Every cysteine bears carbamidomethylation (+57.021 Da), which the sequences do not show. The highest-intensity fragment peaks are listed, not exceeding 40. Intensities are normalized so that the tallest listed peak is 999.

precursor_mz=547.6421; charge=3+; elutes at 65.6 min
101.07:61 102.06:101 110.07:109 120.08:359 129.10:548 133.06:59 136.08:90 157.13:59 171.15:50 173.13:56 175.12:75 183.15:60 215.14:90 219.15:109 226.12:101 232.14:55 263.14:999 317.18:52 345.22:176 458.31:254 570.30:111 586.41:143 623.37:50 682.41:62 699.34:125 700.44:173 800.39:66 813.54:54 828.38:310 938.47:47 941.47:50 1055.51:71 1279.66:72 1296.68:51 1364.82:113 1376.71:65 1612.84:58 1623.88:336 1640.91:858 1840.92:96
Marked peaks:
ion	m/z
y1	175.12
y2	232.14
y3	345.22
y4	458.31
y5	586.41
y6	700.44
b5	570.30
b6	699.34
b7	828.38
b8	941.47
b9	1055.51
b11-NH3	1279.66
a2	157.13
a7	800.39
prec	1640.91
imm. E	102.06
ID: AIRNDEELNKLLGR
Reliability: 0.99
Error: +2.4 ppm | Explained intensity: 42% | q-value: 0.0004 | Neutral mass: 1639.904 Da | Order taken from the database: A1-D5

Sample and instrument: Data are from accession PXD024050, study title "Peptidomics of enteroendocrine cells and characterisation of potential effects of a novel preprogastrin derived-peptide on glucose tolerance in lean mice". The sample originates from Mus musculus. Digestion enzyme: none used. Measured on Q Exactive.